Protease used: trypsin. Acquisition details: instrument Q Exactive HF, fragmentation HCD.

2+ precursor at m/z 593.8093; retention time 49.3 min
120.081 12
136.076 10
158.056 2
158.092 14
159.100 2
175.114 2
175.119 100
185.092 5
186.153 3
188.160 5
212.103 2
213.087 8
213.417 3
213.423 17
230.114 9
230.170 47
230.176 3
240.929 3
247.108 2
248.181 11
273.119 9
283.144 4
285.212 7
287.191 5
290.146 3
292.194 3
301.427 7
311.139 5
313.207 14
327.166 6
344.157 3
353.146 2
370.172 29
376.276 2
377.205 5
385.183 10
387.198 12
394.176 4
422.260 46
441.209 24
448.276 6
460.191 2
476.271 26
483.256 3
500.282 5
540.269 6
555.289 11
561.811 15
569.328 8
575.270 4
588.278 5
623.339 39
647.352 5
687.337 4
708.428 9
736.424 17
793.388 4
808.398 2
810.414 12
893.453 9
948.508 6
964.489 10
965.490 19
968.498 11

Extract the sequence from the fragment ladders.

Precursor neutral mass is 1185.604 Da (m/z 593.8093, charge state 2+).

The y ions, taken from the C-terminus, build up from water plus a proton (19.018):
y1 175.119: +156.101 = R
y2 290.146: +115.027 = D
y3 387.198: +97.052 = P
y4 500.282: +113.084 = L/I
y5 647.352: +147.070 = F
y6 810.414: +163.062 = Y
Difference between MH+ and the last y ion: 376.20 = M(+15.99) with the terminal +229.16

From the N-terminus, the b series, with one proton (1.007) as its origin:
b1 377.205: +376.198 = M(+15.99) with the terminal +229.16
b2 540.269: +163.064 = Y
b3 687.337: +147.068 = F

The match is (tmt)-M(ox)YFLPDR (calculated mass 1185.606 Da). These steps cannot tell L from I.

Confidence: 99%
Fragment assignments:
- 175.12: y1
- 230.17: intact tag
- 623.34: b3-CH4SO
- 370.17: y3-NH3
- 476.27: b2-CH4SO
- 736.42: b4-CH4SO
- 561.81: p-CH4SO^2
- 158.09: y1-NH3
- 387.20: y3
- 120.08: imm F
- 810.41: y6
- 136.08: imm Y
- 273.12: y2-NH3
- 948.51: b6-CH4SO
- 540.27: b2
- 500.28: y4
- 647.35: y5
- 377.21: b1
- 687.34: b3
- 793.39: y6-NH3
- 483.26: y4-NH3
- 290.15: y2